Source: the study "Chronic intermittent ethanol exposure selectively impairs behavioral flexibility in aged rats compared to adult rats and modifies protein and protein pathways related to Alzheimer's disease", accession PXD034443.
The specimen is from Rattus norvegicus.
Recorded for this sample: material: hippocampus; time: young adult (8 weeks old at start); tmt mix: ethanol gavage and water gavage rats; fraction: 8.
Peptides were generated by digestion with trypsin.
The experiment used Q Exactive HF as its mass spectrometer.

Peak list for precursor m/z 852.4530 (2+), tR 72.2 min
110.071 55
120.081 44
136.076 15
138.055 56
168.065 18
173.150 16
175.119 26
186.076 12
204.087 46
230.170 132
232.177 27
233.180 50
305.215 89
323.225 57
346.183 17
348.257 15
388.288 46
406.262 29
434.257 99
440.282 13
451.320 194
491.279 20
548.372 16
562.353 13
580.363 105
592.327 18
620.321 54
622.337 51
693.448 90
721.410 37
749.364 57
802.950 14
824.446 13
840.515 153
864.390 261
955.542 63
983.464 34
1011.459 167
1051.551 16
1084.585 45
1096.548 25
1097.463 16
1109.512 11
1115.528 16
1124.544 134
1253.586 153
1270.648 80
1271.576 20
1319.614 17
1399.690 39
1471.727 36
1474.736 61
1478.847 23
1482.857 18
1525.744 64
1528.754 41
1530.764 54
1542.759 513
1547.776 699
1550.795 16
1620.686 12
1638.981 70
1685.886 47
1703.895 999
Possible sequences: {"[+304.2071]-EGEEDFLEK[+304.2071]": "99%"}
Formula: C63[13C]14H120N12[15N]4O26 | Theoretical neutral mass: 1702.8911 Da | Precursor mass error: +0.2 ppm | Explained intensity: 54% | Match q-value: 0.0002 | From protein: Methionine synthase (Mtr, Q9Z2Q4) | Protein positions: 464-472 | Neutral mass: 1702.891 Da
Fragment annotation:
120.081 → F immonium
305.215 → intact tag
406.262 → a1+
434.257 → b1+
451.320 → y1+
491.279 → b2+
562.353 → y2-H2O+
580.363 → y2+
592.327 → a3+
620.321 → b3+
693.448 → y3+
749.364 → b4+
840.515 → y4+
864.390 → b5+
955.542 → y5+
983.464 → a6+
1011.459 → b6+
1084.585 → y6+
1096.548 → a7+
1124.544 → b7+
1253.586 → b8+
1270.648 → y8+
1703.895 → prec+